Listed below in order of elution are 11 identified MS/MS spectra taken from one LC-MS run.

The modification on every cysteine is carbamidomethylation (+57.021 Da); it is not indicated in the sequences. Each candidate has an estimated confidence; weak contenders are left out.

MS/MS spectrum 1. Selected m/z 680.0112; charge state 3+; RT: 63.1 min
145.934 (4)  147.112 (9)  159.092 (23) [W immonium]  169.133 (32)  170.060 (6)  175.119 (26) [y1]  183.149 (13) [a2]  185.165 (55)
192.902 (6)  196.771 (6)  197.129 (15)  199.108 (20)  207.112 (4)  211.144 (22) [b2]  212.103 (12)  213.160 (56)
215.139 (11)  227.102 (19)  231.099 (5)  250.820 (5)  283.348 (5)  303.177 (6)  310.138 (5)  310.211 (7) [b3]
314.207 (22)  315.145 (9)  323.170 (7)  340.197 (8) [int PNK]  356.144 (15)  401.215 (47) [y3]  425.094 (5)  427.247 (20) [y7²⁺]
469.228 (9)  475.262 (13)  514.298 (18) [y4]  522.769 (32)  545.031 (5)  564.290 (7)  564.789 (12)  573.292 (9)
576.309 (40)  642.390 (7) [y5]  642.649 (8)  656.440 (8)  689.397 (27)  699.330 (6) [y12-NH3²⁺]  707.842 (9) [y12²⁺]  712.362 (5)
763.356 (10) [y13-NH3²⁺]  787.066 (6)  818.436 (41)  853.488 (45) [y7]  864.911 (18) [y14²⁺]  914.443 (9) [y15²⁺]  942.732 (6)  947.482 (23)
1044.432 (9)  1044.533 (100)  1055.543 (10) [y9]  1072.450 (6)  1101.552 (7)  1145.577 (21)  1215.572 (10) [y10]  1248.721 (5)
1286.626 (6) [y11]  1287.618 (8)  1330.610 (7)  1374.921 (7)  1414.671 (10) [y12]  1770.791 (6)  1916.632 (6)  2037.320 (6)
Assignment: IPVWQQACSDPNKLPER
Reliability: almost certain, 99%
PTMs: only the fixed ones
Formula: C89H140N26O27S
Calculated mass: 2037.0102 Da
Mass error: +0.8 ppm
Bond coverage: 11 of 16
Source protein: BAR/IMD domain-containing adapter protein 2 (baiap2a, A0A8C4HL90)
Species: Dicentrarchus labrax

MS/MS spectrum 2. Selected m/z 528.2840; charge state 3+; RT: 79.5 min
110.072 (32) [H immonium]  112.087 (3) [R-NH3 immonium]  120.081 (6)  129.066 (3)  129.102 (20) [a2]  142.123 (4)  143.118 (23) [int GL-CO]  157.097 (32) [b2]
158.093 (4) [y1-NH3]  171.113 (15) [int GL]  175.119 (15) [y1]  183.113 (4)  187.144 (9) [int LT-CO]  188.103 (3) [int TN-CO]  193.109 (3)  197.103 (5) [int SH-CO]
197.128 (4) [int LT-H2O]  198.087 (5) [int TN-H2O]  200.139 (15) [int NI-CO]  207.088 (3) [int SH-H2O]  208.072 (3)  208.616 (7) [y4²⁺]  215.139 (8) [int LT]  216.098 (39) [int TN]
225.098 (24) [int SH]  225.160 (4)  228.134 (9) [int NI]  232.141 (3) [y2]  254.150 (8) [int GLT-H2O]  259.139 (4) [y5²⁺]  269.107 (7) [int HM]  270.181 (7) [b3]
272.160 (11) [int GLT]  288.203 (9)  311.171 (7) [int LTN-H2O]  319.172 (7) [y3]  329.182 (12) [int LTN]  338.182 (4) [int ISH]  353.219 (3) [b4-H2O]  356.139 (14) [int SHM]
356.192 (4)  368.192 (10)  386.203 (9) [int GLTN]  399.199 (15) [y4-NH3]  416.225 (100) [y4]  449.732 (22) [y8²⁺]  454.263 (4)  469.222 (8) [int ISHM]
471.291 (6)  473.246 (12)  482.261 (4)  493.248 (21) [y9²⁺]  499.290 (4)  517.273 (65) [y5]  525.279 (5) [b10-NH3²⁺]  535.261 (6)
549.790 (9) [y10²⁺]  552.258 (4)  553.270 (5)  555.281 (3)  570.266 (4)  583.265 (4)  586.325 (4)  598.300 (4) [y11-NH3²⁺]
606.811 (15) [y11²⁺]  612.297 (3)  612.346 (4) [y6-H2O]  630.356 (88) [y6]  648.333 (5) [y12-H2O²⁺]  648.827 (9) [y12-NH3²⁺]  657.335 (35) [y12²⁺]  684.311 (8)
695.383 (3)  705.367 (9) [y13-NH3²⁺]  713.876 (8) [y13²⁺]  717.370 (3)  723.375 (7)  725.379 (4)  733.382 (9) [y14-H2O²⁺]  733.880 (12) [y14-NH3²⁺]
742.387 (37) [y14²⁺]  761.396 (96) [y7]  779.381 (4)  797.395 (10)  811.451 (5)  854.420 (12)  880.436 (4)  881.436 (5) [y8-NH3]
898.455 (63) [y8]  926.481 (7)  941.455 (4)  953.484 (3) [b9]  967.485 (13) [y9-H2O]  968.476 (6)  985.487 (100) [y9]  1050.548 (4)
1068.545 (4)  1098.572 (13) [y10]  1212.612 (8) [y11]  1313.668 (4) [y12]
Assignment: VGLTNISHMLTPSGR
Reliability: almost certain, 99%
PTMs: none
Formula: C67H115N21O21S
Calculated mass: 1581.8297 Da
Mass error: +0.3 ppm
Bond coverage: 14 of 14
Source protein: Dimethylglycine dehydrogenase, mitochondrial (dmgdh, A0A8C4DC00)
Species: Dicentrarchus labrax

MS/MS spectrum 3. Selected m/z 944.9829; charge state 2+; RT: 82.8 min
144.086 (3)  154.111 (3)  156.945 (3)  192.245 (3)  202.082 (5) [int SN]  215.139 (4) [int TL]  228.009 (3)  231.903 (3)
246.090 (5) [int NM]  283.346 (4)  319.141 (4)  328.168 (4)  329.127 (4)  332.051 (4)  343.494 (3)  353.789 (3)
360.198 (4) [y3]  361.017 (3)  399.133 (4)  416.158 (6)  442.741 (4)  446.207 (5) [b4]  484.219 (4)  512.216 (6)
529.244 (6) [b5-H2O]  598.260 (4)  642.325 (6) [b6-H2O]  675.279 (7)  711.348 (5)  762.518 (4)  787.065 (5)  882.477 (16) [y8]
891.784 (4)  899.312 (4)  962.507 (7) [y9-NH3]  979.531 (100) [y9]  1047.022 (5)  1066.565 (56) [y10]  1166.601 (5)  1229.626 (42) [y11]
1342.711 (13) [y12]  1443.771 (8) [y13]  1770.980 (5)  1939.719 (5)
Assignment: LSNMTLYSPPPTNLQGR
Reliability: highly likely, 90%
PTMs: none
Formula: C82H133N23O26S
Calculated mass: 1887.9513 Da
Mass error: -0.0 ppm
Bond coverage: 7 of 16

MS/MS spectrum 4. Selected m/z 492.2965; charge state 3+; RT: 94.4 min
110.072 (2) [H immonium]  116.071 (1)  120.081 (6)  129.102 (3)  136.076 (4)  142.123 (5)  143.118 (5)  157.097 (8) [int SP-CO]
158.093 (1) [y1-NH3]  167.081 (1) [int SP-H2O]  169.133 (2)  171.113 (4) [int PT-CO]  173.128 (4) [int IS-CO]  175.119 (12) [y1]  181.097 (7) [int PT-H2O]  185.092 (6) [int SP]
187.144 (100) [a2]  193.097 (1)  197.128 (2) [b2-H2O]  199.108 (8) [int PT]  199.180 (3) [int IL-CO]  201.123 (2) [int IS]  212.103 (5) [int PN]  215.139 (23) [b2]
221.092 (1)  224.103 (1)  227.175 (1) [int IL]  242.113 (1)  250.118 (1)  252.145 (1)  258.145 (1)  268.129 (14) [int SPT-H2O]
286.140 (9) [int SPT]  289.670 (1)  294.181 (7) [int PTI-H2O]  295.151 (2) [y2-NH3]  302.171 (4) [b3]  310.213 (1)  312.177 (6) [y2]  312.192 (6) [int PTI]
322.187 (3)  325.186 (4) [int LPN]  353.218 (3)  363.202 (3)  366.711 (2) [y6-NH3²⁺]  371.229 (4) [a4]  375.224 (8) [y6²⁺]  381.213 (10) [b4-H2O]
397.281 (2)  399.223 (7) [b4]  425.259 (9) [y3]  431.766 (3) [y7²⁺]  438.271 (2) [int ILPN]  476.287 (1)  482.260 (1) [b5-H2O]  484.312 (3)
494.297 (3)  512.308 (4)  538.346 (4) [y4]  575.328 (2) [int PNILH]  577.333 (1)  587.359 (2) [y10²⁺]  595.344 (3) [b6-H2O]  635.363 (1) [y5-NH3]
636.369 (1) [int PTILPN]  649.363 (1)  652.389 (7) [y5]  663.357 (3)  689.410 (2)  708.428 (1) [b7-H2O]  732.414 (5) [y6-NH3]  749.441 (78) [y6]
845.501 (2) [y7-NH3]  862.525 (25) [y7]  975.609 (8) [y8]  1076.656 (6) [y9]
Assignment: TISPTILPNILHR
Reliability: almost certain, 99%
PTMs: none
Formula: C67H115N19O18
Calculated mass: 1473.8667 Da
Mass error: +0.6 ppm
Bond coverage: 11 of 12
Source protein: Cystathionine beta-synthase (LOC127378551, A0A8C4F3S7)
Species: Dicentrarchus labrax

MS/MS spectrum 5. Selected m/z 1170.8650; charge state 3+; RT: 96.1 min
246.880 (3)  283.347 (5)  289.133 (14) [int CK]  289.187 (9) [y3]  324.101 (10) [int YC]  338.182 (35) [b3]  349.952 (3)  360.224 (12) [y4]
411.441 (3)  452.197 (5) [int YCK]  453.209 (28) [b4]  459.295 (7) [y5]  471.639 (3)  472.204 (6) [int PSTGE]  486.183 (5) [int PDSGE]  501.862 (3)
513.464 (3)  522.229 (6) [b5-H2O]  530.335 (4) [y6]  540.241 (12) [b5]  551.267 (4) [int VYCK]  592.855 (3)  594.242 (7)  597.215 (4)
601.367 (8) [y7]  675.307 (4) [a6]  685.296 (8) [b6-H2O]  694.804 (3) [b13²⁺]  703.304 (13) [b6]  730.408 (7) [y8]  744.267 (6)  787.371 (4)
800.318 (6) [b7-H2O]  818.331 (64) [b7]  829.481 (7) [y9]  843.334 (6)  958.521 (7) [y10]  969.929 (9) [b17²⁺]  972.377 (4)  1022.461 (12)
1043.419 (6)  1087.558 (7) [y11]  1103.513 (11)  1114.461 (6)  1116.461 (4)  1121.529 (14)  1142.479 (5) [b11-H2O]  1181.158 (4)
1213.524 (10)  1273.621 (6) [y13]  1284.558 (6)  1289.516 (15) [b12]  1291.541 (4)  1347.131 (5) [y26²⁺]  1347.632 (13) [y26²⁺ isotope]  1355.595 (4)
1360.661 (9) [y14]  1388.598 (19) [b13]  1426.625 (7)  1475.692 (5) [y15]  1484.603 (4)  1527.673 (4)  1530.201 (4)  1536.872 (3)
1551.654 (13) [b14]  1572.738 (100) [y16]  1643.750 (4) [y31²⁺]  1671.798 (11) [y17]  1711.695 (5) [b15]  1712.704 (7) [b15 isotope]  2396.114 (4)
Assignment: SHIDSYDPSTGEVYCKVPDSGEEEVEAAVAAAK
Reliability: almost certain, 99%
PTMs: only the fixed ones
Formula: C149H228N38O58S
Calculated mass: 3509.5780 Da
Mass error: -1.4 ppm
Bond coverage: 24 of 32
Source protein: 2-aminomuconic semialdehyde dehydrogenase (aldh8a1, A0A8C4E694)
Species: Dicentrarchus labrax

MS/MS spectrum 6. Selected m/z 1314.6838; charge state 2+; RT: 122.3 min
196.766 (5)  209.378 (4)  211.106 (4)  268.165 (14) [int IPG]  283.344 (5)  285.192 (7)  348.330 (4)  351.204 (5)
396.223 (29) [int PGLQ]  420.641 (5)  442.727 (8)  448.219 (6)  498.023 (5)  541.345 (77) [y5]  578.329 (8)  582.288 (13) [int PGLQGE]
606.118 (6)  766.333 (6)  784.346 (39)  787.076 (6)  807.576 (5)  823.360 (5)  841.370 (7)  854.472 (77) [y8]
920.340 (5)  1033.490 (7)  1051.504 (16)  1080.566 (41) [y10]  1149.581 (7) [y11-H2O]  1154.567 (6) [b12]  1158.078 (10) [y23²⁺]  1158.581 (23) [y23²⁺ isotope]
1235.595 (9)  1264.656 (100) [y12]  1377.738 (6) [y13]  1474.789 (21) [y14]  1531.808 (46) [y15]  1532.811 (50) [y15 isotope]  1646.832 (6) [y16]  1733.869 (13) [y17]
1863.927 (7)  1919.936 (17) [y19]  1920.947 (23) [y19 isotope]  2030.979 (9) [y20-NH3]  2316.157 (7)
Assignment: LSIPGLQGESDGPLPSPEPSEPGLVR
Reliability: highly likely, 90%
PTMs: none
Formula: C115H186N30O40
Calculated mass: 2627.3443 Da
Mass error: +3.3 ppm
Bond coverage: 11 of 25
Source protein: Fatty acid synthase (FAS, A0A291P0K6)
Species: Dicentrarchus labrax

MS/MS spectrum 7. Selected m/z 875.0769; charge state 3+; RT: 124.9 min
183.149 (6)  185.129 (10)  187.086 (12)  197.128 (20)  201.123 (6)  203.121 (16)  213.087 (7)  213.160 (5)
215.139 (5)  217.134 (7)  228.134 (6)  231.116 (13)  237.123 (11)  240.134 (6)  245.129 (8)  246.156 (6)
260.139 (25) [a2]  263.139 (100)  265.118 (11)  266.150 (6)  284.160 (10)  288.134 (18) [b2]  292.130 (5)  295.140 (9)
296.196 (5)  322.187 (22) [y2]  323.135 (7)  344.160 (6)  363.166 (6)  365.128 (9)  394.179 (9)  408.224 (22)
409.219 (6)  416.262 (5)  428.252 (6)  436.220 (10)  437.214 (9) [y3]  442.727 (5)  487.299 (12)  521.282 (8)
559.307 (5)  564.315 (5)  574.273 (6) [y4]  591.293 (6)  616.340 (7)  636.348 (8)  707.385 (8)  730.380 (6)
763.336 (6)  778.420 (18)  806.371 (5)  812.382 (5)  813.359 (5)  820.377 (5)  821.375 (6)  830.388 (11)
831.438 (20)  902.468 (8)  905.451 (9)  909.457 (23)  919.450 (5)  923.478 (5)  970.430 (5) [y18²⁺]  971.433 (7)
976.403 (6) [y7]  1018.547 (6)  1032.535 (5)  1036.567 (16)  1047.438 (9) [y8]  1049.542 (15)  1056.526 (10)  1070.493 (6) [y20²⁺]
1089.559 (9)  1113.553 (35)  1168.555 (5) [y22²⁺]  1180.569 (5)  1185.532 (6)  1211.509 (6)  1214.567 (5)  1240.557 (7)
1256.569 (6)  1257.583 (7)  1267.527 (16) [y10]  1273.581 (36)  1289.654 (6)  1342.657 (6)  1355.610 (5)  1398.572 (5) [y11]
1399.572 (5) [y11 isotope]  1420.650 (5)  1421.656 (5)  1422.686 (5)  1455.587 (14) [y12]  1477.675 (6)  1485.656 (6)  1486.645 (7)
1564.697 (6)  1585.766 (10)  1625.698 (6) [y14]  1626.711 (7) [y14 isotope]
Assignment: TWPVSLGSGLGLGMGYANCQHDFR
Reliability: almost certain, 99%
PTMs: only the fixed ones
Formula: C115H171N33O34S2
Calculated mass: 2622.2108 Da
Mass error: -0.7 ppm
Bond coverage: 12 of 23
Source protein: MICOS complex subunit MIC10 (LOC127372582, A0A8C4EDJ8)
Species: Dicentrarchus labrax

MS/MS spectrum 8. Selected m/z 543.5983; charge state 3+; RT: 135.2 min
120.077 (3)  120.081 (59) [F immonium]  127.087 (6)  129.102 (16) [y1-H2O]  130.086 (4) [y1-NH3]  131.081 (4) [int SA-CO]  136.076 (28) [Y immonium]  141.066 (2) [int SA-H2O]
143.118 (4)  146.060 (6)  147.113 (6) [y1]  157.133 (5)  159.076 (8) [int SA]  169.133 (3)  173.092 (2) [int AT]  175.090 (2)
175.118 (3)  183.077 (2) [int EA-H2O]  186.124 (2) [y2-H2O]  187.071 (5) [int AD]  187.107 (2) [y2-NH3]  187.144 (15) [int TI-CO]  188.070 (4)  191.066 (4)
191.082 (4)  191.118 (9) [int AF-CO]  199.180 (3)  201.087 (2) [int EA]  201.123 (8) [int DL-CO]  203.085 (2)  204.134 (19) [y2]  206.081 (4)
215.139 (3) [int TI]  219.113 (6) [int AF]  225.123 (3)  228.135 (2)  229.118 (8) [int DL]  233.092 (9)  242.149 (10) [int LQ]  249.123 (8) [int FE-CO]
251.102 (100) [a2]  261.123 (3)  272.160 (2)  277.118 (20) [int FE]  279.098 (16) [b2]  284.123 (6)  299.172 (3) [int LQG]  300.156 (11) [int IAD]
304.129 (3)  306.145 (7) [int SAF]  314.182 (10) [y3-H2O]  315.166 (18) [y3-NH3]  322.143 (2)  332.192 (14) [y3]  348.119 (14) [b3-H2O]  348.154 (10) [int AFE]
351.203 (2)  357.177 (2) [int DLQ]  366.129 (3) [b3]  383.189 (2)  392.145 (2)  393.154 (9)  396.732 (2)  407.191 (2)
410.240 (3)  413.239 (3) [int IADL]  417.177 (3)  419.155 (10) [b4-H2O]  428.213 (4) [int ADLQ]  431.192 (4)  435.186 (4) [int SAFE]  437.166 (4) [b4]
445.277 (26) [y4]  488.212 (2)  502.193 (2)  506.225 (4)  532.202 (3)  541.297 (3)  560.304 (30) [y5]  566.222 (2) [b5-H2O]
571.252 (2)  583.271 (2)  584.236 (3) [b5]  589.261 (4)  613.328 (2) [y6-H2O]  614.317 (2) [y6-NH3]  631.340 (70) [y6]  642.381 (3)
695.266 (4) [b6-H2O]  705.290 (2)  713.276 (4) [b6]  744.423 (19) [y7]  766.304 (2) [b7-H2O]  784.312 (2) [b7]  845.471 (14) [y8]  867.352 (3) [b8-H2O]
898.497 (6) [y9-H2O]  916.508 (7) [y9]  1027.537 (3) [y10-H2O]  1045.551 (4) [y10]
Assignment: DYSAFEATIADLQGK
Reliability: almost certain, 99%
PTMs: none
Formula: C72H109N17O26
Calculated mass: 1627.7730 Da
Mass error: +0.1 ppm
Bond coverage: 13 of 14
Source protein: Keratin 15 (krt15, A0A8C4IKQ3)
Species: Dicentrarchus labrax

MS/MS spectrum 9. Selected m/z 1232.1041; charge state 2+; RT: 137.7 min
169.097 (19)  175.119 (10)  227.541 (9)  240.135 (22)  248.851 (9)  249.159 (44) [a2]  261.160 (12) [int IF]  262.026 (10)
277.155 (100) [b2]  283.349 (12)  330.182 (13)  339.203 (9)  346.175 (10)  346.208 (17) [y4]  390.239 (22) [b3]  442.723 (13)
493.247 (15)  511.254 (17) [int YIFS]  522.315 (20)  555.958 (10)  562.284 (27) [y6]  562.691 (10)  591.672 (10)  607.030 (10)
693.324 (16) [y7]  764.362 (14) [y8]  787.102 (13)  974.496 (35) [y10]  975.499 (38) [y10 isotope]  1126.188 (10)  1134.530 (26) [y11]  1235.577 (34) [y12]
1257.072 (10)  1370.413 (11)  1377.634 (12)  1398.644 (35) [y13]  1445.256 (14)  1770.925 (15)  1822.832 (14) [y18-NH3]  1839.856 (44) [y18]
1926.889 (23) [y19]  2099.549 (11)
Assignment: LYIFSPSSGLYTCPLAMTDGAAK
Reliability: almost certain, 99%
PTMs: only the fixed ones
Formula: C111H171N25O34S2
Calculated mass: 2462.1862 Da
Mass error: +3.0 ppm
Bond coverage: 12 of 22

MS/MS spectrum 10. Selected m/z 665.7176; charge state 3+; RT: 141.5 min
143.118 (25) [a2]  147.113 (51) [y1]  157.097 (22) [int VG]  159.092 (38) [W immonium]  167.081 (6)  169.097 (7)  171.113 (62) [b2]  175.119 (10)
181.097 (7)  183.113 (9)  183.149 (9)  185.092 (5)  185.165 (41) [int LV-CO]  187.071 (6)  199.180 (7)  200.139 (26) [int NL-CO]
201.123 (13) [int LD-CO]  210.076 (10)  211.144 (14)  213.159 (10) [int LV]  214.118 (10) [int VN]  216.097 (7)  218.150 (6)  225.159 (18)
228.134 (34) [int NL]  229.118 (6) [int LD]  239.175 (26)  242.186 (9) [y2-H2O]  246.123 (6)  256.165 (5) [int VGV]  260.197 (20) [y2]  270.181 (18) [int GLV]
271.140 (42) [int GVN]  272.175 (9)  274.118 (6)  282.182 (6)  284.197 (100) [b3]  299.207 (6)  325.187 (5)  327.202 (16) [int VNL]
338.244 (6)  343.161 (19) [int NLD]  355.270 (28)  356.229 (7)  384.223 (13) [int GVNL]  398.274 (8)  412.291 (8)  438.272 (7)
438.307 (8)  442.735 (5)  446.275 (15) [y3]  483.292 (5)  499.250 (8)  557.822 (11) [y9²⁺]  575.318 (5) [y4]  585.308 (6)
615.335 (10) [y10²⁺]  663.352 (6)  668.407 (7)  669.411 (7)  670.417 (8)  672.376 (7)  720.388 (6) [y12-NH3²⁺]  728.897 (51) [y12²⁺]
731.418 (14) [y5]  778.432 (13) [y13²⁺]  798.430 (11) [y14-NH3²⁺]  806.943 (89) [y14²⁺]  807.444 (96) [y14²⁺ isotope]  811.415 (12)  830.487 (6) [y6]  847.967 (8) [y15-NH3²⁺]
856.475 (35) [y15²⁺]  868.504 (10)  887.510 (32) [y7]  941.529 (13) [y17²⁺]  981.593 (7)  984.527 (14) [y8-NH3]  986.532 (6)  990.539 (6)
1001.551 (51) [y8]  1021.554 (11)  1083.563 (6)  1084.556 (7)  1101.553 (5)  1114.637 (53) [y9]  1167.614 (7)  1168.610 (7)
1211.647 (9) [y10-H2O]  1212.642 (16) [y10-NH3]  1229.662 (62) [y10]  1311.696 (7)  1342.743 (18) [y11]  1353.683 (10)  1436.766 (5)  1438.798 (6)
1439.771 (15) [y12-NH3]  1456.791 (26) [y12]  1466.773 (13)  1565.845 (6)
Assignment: LGLVGVNLDLNGVREWLK
Reliability: almost certain, 99%
PTMs: none
Formula: C91H151N25O25
Calculated mass: 1994.1313 Da
Mass error: -0.2 ppm
Bond coverage: 17 of 17

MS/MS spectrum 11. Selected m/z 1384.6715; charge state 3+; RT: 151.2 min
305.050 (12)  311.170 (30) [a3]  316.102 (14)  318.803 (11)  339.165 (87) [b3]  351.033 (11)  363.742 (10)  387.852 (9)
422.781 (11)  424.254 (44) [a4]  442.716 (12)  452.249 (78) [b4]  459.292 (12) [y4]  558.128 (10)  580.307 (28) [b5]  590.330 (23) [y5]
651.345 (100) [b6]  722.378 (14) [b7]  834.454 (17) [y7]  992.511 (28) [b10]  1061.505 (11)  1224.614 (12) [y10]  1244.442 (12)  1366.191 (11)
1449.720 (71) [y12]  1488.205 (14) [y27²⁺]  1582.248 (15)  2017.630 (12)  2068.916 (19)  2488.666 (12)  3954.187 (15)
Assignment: [Gln->pyro-Glu]-QNLLQAAGNVGQASGELLSHIGETDTDPQFQDMLMQLAK
Reliability: highly likely, 90%
PTMs: cyclisation to pyroglutamate on the N-terminus
Formula: C177H283N49O62S2
Calculated mass: 4150.9940 Da
Mass error: -0.3 ppm
Bond coverage: 12 of 38

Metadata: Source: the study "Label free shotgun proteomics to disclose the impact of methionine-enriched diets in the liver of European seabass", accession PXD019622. The analysed material came from Dicentrarchus labrax. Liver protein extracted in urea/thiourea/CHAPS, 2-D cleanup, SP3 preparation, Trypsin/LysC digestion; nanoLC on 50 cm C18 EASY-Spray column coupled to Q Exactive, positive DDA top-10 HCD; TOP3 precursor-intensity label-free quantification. Enzymatic digestion was performed using trypsin. The data come from Q Exactive.